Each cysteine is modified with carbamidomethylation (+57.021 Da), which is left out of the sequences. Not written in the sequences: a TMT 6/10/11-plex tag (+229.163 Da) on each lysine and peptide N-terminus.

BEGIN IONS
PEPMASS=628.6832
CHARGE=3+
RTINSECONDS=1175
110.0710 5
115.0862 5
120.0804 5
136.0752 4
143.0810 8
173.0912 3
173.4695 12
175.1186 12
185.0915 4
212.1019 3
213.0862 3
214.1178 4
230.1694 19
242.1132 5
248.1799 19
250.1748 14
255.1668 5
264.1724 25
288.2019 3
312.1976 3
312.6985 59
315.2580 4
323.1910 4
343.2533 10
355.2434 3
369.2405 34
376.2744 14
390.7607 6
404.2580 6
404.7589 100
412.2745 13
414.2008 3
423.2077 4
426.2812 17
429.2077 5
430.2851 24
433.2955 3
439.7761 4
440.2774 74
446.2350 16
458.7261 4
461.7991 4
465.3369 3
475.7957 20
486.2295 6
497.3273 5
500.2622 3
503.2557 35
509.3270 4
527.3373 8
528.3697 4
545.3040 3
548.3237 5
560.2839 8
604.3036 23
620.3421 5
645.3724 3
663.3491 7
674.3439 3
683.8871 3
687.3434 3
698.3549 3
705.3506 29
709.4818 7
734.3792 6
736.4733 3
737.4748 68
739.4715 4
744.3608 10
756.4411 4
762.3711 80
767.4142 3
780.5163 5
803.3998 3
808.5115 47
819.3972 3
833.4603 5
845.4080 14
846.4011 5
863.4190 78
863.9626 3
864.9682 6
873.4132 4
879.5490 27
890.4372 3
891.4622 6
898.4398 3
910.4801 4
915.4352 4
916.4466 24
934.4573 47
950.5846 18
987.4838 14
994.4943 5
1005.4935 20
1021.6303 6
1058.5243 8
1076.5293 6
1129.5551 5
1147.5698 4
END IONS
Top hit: ISPPLAAAATGTTGPSSR [very strong, 99%]
Modifications: only the fixed ones
Molecular formula: C78[13C]4H139N22[15N]O27
Precursor error: -2.0 ppm
Bond coverage: 14 of 17
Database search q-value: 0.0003
Organism: Chaetomium thermophilum
Order not shown by the fragments: P4-L5, P15-S17
Annotation:
762.3711  y8
863.4190  y9
737.4748  b5
934.4573  y10
808.5115  b6
503.2557  y5
705.3506  y7
879.5490  b7
430.2851  b2
916.4466  y10-H2O
604.3036  y6
1005.4935  y11
230.1694  intact tag
950.5846  b8
446.2350  y4
845.4080  y9-H2O
987.4838  y11-H2O
412.2745  b2-H2O
175.1186  y1
343.2533  b1
744.3608  y8-H2O
527.3373  b3
1058.5243  y12-H2O
143.0810  internal AA
709.4818  a5
486.2295  y5-NH3
1076.5293  y12
1021.6303  b9
846.4011  y9-NH3
1129.5551  y13-H2O
780.5163  a6
429.2077  y4-NH3
115.0862  internal AA-CO
242.1132  internal GPS
214.1178  internal AAA
315.2580  a1
1147.5698  y13
423.2077  y9-H2O 2+
509.3270  b3-H2O
185.0915  internal SP
458.7261  y10-H2O 2+
687.3434  y7-H2O
173.0912  internal AT

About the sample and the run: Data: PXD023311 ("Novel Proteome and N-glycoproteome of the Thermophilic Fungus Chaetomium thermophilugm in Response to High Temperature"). Sampled organism(s): Thermochaetoides thermophila. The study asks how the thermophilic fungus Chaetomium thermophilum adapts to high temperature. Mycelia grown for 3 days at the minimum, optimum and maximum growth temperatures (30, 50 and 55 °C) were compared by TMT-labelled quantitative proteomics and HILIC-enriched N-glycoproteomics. Proteins were proteolysed with trypsin. Precursors were fragmented using HCD; instrument: Q Exactive Plus.